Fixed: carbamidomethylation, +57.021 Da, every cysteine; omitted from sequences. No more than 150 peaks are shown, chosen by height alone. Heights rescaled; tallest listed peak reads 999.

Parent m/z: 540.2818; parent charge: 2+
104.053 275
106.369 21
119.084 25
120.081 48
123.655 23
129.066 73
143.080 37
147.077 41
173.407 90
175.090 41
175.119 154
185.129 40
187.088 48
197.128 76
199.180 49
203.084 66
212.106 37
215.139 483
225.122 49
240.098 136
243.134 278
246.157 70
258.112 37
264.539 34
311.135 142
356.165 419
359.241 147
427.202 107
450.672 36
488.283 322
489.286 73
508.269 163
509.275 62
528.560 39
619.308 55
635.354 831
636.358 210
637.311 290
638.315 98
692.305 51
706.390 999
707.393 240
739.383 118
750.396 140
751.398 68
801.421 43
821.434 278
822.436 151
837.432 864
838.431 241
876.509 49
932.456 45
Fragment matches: 175.119 y1 +R, 246.157 y2 +A, 359.241 y3 +I, 488.283 y4 +E, 635.354 y5 +F, 706.390 y6 +A, 837.432 y7 +M, 243.134 b2 +EL, 225.122 b2-H2O, 356.165 b3-H2O, 427.202 b4-H2O, 215.139 a2, 175.090 int MA-CO, 185.129 int IA, 203.084 int MA, 104.053 Imm-M, 120.081 Imm-F, 489.286 y4 13C, 636.358 y5 13C, 707.393 y6 13C, 838.431 y7 13C
Match: ELMAFEIAR
ID confidence: 99%
Mods: none
Share of listed intensity explained: 70%
Cleavages seen: 7 of 8
Taxon: Ferrimicrobium acidiphilum
Observed mass: 1078.549 Da

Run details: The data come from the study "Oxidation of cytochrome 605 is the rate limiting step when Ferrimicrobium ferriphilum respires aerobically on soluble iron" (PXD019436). Source species: Ferrimicrobium acidiphilum DSM 19497. Recorded for this sample: strain: DSM 19497; material: cells. Protein digestion was performed with trypsin. The instrument in this experiment was Orbitrap Fusion; ions were fragmented by HCD.